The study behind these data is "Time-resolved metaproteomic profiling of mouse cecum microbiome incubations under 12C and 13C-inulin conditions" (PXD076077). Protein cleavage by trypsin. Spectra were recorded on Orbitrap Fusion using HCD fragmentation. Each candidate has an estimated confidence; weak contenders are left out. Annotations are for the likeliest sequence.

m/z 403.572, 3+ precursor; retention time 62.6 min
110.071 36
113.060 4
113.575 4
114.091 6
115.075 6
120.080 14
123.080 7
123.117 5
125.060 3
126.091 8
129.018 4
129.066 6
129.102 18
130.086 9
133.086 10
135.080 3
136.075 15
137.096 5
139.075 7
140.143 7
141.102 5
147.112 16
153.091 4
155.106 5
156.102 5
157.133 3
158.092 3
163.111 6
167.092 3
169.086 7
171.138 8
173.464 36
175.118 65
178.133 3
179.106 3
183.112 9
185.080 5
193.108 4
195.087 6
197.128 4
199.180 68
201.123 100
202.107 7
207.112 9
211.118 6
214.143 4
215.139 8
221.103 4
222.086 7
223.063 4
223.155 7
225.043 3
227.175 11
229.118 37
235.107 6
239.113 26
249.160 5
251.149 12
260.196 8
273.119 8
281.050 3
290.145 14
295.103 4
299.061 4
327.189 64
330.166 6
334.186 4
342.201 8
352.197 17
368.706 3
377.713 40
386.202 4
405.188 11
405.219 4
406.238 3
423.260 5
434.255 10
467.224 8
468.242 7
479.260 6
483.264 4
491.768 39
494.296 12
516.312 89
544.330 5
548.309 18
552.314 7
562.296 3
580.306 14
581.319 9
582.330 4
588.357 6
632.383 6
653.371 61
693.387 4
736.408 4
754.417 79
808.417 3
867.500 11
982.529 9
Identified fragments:
175.118  y1
290.145  y2
516.312  y4
653.371  y5
327.189  y5^2
982.529  y8
491.768  y8^2
548.309  y9^2
227.175  b2
693.387  b6
158.092  y1-NH3
273.119  y2-NH3
386.202  y3-NH3
199.180  a2
330.166  int. ELS
342.201  int. LLD
467.224  int. ELSH
479.260  int. HLLD
110.071  H immonium
Peptide: ILELSHLLDR (prob. 98%)
Molecular formula: C54H93N15O16
Monoisotopic mass: 1207.6925 Da
Matched intensity: 39%
Stretches of unproven order: E3-S5